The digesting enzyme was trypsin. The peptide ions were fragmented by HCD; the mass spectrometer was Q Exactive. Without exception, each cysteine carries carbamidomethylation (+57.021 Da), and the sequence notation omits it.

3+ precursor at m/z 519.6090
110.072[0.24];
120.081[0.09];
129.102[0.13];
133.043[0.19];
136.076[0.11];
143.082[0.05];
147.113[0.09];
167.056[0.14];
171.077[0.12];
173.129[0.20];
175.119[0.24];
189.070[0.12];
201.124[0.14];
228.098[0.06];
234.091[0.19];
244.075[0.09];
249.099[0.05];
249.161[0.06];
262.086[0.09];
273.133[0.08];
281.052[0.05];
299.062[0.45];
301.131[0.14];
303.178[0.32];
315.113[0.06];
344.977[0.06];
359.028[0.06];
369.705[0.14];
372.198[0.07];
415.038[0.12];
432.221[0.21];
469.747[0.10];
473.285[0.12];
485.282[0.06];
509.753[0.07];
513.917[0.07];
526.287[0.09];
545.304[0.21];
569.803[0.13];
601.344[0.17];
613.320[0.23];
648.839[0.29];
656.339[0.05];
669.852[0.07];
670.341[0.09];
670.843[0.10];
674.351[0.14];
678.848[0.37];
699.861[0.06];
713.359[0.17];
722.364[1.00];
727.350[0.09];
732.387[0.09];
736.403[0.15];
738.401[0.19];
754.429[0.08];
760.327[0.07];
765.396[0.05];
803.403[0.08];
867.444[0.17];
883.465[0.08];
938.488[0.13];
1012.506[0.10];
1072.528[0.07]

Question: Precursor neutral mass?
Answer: With 1.00728 as the proton mass, (m/z − 1.00728) × 3 = 1555.805 Da.

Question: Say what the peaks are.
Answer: 175.119 is y1 +R, 303.178 is y2 +Q, 432.221 is y3 +E, 545.304 is y4 +L, 674.351 is y5 +E, 1072.528 is y9, 678.848 is y11^2 +QR, 722.364 is y12^2 +S, 201.124 is b2 +LS, 485.282 is b4 +QR, 754.429 is b7 +PTA, 883.465 is b8 +E, 1012.506 is b9 +E, 656.339 is y5-18, 670.341 is y11-17^2, 713.359 is y12-18^2, 173.129 is a2, 372.198 is int SQR, 670.843 is y11-17^2 M+1

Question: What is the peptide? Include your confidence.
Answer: LSQRPTAEELEQR (99%)
Probable co-eluting peptide: CTASSLAEHQANLR, 3+, precursor 519.92. Ions: 262.086 is b2, 473.285 is y4, 601.344 is y5, 738.401 is y6, 867.444 is y7, 938.488 is y8